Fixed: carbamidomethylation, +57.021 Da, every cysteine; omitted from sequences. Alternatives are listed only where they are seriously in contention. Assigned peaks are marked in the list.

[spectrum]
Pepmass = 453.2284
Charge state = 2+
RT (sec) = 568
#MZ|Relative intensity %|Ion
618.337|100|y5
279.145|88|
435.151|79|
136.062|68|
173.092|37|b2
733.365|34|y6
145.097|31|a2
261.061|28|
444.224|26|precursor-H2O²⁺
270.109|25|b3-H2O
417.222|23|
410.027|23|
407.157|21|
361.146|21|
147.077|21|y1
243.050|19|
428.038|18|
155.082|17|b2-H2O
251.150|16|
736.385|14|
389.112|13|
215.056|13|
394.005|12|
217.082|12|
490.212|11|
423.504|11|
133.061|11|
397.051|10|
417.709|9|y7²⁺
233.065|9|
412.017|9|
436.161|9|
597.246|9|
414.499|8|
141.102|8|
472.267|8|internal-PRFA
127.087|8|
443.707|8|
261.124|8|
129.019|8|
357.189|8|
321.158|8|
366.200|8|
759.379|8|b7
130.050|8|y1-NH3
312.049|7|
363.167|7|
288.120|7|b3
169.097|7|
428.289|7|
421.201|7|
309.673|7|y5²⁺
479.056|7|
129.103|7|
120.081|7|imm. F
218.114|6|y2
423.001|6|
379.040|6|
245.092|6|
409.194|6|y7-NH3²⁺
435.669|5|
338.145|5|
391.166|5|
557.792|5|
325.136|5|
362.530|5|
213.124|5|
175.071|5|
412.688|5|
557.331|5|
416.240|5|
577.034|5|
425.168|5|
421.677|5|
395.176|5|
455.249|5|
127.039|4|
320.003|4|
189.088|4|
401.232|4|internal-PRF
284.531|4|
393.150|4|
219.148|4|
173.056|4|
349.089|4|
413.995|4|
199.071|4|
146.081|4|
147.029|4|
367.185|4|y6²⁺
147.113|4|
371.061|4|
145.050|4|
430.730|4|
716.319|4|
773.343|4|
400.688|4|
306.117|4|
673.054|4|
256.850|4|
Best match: ATDPRFAQ
ID confidence: 0.98
Could also be: -
PTMs: none | Theoretical neutral mass: 904.4403 Da | Precursor error: +2.2 ppm | Matched intensity: 30% | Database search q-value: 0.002 | Protein match: N-sulphoglucosamine sulphohydrolase (SGSH, P51688) | Residues: 452-459

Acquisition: Sample origin: Homo sapiens. No protease digestion was performed before the peptides were measured. Fragmentation was carried out by HCD.